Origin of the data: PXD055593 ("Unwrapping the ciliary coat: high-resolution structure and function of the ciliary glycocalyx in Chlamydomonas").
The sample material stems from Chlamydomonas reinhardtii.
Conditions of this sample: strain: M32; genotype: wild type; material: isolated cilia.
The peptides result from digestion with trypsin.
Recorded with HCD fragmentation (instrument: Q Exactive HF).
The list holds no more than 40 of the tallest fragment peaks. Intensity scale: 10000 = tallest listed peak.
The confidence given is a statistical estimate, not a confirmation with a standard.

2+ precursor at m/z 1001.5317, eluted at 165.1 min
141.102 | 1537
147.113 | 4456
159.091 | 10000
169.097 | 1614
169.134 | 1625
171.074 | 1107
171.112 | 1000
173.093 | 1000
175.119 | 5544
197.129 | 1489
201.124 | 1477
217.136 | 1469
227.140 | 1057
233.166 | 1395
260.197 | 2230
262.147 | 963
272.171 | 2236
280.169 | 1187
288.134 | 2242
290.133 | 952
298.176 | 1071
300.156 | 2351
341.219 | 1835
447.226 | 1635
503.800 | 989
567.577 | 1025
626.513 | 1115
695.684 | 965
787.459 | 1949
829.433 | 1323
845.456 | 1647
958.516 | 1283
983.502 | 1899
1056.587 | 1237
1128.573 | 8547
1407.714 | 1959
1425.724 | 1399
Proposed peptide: ADLFIERPADPVTWMIK
Confidence: high, 90%
Also possible: none
Elemental formula: C93H144N22O25S; Protein: Uncharacterized protein (CHLRE_12g495550v5, A8JDM3); Termini: one end was not made by the enzyme
Ion assignments: 159.09 -> W immonium, 1128.57 -> b10, 147.11 -> y1, 300.16 -> b3, 288.13 -> int(TW), 260.20 -> y2, 1407.71 -> b13-18, 845.46 -> b7, 447.23 -> b4, 169.13 -> int(PV-28), 169.10 -> int(PA), 141.10 -> int(PA-28), 197.13 -> int(PV), 201.12 -> int(VT), 1425.72 -> b13, 280.17 -> int(PVT-18), 298.18 -> int(PVT)